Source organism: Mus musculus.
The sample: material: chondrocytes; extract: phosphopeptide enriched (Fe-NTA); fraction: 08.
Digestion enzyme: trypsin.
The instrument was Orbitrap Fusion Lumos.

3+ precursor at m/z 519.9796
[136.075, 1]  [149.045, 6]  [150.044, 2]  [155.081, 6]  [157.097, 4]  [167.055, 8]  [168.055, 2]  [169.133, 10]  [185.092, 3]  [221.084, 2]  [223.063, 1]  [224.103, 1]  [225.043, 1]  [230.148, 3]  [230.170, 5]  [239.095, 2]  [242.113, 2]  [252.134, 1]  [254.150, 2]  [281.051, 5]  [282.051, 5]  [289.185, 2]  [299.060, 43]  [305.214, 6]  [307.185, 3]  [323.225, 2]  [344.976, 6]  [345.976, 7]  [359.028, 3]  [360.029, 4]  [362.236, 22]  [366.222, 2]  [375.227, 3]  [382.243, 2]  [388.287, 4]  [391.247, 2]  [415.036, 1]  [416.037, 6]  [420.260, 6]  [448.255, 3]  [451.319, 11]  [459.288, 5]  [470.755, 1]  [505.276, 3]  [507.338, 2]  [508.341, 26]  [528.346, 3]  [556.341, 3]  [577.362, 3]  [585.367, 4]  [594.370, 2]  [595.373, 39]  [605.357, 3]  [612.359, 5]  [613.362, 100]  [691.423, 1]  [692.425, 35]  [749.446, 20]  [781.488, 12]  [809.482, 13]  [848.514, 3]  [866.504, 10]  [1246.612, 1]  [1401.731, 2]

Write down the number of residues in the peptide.
Residue count: 11.

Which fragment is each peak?
- y1, 451.319
- y2, 508.341
- y3, 595.373
- y4, 692.425
- y5, 749.446
- y5(2+), 375.227
- y6, 848.514
- b1, 362.236
- b2, 459.288
- b3, 556.341
- b4, 613.362
- b6, 809.482
- b7, 866.504
- y3-18, 577.362
- y3-18(2+), 289.185
- y5-18(2+), 366.222
- a3, 528.346
- a4, 585.367
- a6, 781.488
- int PG, 155.081
- int VG, 157.097
- int PS, 185.092
- int GPS-18, 224.103
- int GPS, 242.113
- int PPG, 252.134
- int GPV, 254.150
- int PPGPV, 448.255
- int PPGPVG, 505.276
- whole tag, 305.214

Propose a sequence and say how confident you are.
- (+304.21)-GPPGPVGPSGK(+304.21) (prob. 0.99)

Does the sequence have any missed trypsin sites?
None.